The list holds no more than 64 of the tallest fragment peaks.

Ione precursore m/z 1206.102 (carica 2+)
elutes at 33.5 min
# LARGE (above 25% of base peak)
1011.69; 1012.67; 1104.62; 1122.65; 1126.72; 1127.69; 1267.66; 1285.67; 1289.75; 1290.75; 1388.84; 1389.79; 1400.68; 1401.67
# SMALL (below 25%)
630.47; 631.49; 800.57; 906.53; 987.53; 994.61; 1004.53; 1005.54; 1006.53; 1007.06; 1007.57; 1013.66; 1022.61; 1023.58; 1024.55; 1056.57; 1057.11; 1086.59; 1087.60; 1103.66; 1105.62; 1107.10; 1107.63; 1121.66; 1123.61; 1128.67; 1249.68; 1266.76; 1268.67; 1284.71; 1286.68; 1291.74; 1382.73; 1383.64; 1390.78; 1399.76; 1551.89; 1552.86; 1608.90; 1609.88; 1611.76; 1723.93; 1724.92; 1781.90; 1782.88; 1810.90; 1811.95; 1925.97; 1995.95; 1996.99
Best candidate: VVTVSDSN(deam)GYVYDPNGIDVAVVK
ID confidence: 0.80
Neutral mass: 2410.189 Da
Interpreted peaks:
* 630.47 = y6
* 631.49 = y6 13C
* 800.57 = y8
* 994.61 = y10-NH3
* 1005.54 = b10-H2O
* 1007.06 = y19(2+)
* 1011.69 = y10
* 1012.67 = y10 13C
* 1023.58 = b10
* 1024.55 = b10 13C
* 1056.57 = y20(2+)
* 1104.62 = b11-H2O
* 1107.10 = y21(2+)
* 1122.65 = b11
* 1123.61 = b11 13C
* 1126.72 = y11
* 1127.69 = y11 13C
* 1267.66 = b12-H2O
* 1285.67 = b12
* 1286.68 = b12 13C
* 1289.75 = y12
* 1290.75 = y12 13C
* 1382.73 = b13-H2O
* 1388.84 = y13
* 1389.79 = y13 13C
* 1400.68 = b13
* 1401.67 = b13 13C
* 1551.89 = y14
* 1552.86 = y14 13C
* 1608.90 = y15
* 1609.88 = y15 13C
* 1611.76 = b15
* 1723.93 = y16
* 1724.92 = y16 13C
* 1781.90 = b17
* 1782.88 = b17 13C
* 1810.90 = y17
* 1811.95 = y17 13C
* 1925.97 = y18

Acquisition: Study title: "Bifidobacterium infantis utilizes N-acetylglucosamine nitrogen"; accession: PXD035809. The study's record names Bifidobacterium longum subsp. infantis and Bifidobacterium longum subsp. infantis ATCC 15697 = JCM 1222 = DSM 20088. Experimental condition: strain: ATCC 15697 (UMA 272); material: cells; medium: modified MRS with L-cysteine 0.03% only; time: mid-exponential phase. enzyme=trypsin. Which instrument? Orbitrap Fusion. Fragments were measured at unit resolution, so match them within 0.5 m/z.